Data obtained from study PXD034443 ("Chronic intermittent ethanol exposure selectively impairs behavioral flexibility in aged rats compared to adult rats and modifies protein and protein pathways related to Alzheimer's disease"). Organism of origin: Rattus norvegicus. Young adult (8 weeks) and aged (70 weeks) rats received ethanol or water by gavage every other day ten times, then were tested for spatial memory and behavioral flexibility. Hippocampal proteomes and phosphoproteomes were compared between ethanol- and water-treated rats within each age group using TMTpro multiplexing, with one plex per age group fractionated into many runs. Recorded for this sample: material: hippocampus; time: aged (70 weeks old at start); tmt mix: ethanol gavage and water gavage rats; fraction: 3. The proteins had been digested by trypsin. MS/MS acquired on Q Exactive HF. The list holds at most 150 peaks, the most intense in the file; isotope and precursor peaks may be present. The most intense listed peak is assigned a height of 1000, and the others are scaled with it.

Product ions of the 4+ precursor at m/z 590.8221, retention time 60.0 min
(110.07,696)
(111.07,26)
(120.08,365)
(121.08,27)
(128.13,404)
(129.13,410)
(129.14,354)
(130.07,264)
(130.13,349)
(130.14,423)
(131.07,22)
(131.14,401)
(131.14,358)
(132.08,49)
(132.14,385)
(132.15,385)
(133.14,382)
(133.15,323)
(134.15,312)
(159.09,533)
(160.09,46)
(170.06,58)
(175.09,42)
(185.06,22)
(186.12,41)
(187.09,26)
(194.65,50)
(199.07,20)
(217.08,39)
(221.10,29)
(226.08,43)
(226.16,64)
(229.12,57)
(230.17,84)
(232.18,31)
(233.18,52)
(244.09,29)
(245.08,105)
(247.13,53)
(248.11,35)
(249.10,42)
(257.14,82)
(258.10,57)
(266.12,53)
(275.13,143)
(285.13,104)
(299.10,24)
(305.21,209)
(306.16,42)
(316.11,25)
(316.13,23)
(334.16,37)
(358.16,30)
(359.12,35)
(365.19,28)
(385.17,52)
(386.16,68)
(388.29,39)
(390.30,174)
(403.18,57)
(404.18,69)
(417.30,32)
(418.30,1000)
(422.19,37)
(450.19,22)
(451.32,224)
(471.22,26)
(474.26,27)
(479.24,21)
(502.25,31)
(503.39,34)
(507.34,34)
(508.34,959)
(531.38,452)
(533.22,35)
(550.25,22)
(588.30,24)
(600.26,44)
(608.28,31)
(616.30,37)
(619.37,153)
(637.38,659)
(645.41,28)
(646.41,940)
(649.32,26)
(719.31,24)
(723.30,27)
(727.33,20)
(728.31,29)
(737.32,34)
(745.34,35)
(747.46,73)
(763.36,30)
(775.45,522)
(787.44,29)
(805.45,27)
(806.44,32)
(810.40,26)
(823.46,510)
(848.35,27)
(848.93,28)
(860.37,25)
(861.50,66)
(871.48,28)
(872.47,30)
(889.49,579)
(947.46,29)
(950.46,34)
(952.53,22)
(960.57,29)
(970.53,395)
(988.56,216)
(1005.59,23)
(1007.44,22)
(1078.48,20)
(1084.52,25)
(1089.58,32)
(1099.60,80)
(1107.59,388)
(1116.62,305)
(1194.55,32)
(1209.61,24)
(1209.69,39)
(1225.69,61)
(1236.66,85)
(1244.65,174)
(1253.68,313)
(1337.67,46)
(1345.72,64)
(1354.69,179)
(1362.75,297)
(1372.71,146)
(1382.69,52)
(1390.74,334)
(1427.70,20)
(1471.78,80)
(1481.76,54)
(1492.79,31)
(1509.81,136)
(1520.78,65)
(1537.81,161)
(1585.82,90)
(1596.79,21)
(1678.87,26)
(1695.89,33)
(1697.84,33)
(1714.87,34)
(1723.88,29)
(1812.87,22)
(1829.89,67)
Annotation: 451.32 = y1 +K[TMTpro]; 226.16 = y1(2+); 508.34 = y2 +G; 637.38 = y3 +E; 823.46 = y4 +W; 970.53 = y5 +F; 1107.59 = y6 +H; 1244.65 = y7 +H; 1372.71 = y8 +Q; 1471.78 = y9 +V; 1585.82 = y10 +N; 1714.87 = y11 +E; 1829.89 = y12 +D; 418.30 = b1 +[TMTpro]-L; 531.38 = b2 +I; 646.41 = b3 +D; 775.45 = b4 +E; 889.49 = b5 +N; 988.56 = b6 +V; 1116.62 = b7 +Q; 1253.68 = b8 +H; 1390.74 = b9 +H; 1537.81 = b10 +F; 1723.88 = b11 +W; 619.37 = y3-H2O; 805.45 = y4-H2O; 806.44 = y4-NH3; 1089.58 = y6-H2O; 1354.69 = y8-H2O; 1697.84 = y11-NH3; 848.93 = y11-H2O(2+); 1812.87 = y12-NH3; 871.48 = b5-H2O; 872.47 = b5-NH3; 1099.60 = b7-NH3; 1236.66 = b8-NH3; 1520.78 = b10-NH3; 390.30 = a1; 503.39 = a2; 747.46 = a4; 861.50 = a5; 960.57 = a6; 1225.69 = a8; 1362.75 = a9; 1509.81 = a10; 1695.89 = a11; 217.08 = int DE-CO; 226.08 = int EN-H2O; 229.12 = int ID; 244.09 = int EN; 245.08 = int DE; 247.13 = int HH-CO; 257.14 = int HF-CO; 266.12 = int QH; 275.13 = int HH; 285.13 = int HF; 306.16 = int FW-CO; 316.13 = int WE; 334.16 = int FW; 358.16 = int IDE; 359.12 = int DEN; 365.19 = int VQH; 403.18 = int QHH; 422.19 = int HHF; 471.22 = int HFW; 479.24 = int NVQH; 502.25 = int VQHH; 550.25 = int QHHF; 600.26 = int HFWE; 110.07 = imm(H); 120.08 = imm(F); 159.09 = imm(W); 305.21 = cleaved tag; 128.13 = reporter; 129.13 = reporter; 129.14 = reporter; 130.13 = reporter; 130.14 = reporter; 131.14 = reporter; 131.14 = reporter; 132.14 = reporter; 132.15 = reporter; 133.14 = reporter; 133.15 = reporter; 134.15 = reporter; 111.07 = imm(H) 13C; 121.08 = imm(F) 13C; 160.09 = imm(W) 13C
Likeliest peptide: [TMTpro]-LIDENVQHHFWEGK[TMTpro] (confidence 99%)
PTMs: a TMTpro tag on the N-terminus and a TMTpro tag on K14; Formula: C96[13C]14H164N24[15N]4O29; Theoretical neutral mass: 2359.2570 Da; Mass error: +1.0 ppm; Bonds covered: 13 of 13; From protein: Scrapie-responsive protein 1 (Scrg1, Q9Z0K6); Species: Rattus norvegicus; Measured neutral mass: 2359.259 Da; Order not fixed by the main ion series: none